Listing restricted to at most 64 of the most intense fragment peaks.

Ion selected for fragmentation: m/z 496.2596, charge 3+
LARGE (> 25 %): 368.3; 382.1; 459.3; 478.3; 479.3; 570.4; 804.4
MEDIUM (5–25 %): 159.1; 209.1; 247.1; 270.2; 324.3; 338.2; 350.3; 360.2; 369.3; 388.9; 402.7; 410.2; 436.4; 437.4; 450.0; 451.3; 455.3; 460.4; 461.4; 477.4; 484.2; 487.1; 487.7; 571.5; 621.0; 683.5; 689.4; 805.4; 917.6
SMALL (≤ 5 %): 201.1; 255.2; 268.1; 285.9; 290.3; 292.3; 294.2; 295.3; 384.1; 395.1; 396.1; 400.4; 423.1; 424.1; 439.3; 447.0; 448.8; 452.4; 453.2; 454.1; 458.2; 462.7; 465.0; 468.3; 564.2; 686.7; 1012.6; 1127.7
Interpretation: VEPEWYIPIIPM 85%
Modifications: none
Molecular formula: C73H107N13O18S
Calculated monoisotopic mass: 1485.7578 Da
Precursor error: -0.5 ppm
Share of listed intensity explained: 33%
Residues whose order the peaks leave open: V1-Y6, P8-I9, P11-M12
Marked peaks: 159.1 = immonium W; 201.1 = a2; 247.1 = y2; 360.2 = y3; 459.3 = b7++; 570.4 = y5; 571.5 = y5 M+1; 621.0 = b10++; 683.5 = y6; 804.4 = b6; 805.4 = b6 M+1; 917.6 = b7; 1127.7 = b9

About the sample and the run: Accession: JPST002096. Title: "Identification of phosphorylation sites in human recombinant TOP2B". The sample was prepared from Homo sapiens. Sample details: strain: HEK293 (protein source); material: recombinant deubiquitinated TOP2B protein, gel band; treatment: none (ERK storage buffer); method: nano C18 LC-MS/MS, LTQ-Orbitrap Velos Pro, CID top-10. Digestion protease: trypsin. Fragmentation: CID. Fragments were measured at unit resolution, so match them within 0.5 m/z.